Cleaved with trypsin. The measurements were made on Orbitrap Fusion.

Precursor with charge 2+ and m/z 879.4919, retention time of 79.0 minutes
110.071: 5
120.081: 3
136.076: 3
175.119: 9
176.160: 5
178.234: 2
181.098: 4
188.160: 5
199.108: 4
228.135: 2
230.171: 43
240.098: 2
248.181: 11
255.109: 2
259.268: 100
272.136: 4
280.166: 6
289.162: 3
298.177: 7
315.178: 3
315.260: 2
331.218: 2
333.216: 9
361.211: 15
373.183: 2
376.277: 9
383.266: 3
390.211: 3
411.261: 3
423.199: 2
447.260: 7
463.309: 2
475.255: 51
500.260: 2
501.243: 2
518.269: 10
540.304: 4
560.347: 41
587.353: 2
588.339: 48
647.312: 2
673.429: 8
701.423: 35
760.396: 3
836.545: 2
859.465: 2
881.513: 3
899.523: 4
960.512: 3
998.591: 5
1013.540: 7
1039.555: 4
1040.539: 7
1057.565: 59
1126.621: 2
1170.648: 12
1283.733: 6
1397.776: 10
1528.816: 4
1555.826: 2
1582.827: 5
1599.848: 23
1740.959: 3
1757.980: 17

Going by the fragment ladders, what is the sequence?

Precursor (2+) at m/z 879.4919: neutral mass 1756.969 Da.

y ladder, starting at 19.018 for water plus a proton, read from the C-terminus:
y1 175.119: +156.101 = R
y2 289.162: +114.043 = N
y3 390.211: +101.049 = T
y4 518.269: +128.058 = Q
y5 647.312: +129.043 = E
y6 760.396: +113.084 = L/I
y7 859.465: +99.069 = V
y8 960.512: +101.047 = T
y9 1057.565: +97.053 = P
y10 1170.648: +113.083 = L/I
y11 1283.733: +113.085 = L/I
y12 1397.776: +114.043 = N
Delta (MH+ - last y): 360.20 = M with the terminal +229.16

b ladder as read from the N-terminus, with a proton (1.007) as the base:
b1 361.211: +360.204 = M with the terminal +229.16
b2 475.255: +114.044 = N
b3 588.339: +113.084 = L/I
b4 701.423: +113.084 = L/I
b6 899.523: +198.100 = a gap, perhaps P + T
b7 998.591: +99.068 = V

The matching sequence is [TMT6plex]-MNLIPTVIEQTNR, which has a calculated mass of 1756.971 Da. The ladders do not distinguish L from I.

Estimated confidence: near certain, 99%
Fragment matches: y9 1057.565; b2 475.255; b3 588.339; cleaved tag 230.171; a3 560.347; b4 701.423; precursor 1757.980; b1 361.211; y10 1170.648; y4 518.269; y12 1397.776; a1 333.216; y1 175.119; a4 673.429; internal PTV 298.177; a2 447.260; y9-NH3 1040.539; y11 1283.733; internal PTV-H2O 280.166; b7 998.591; b6 899.523; internal PT-H2O 181.098; y2-NH3 272.136; internal PT 199.108; y9-H2O 1039.555; internal PTVIE 540.304; internal IPTV 411.261; y8 960.512; b6-H2O 881.513; y6 760.396; y2 289.162; y3 390.211; y4-NH3 501.243; y5 647.312; y4-H2O 500.260; y3-NH3 373.183; internal NL 228.135; y7 859.465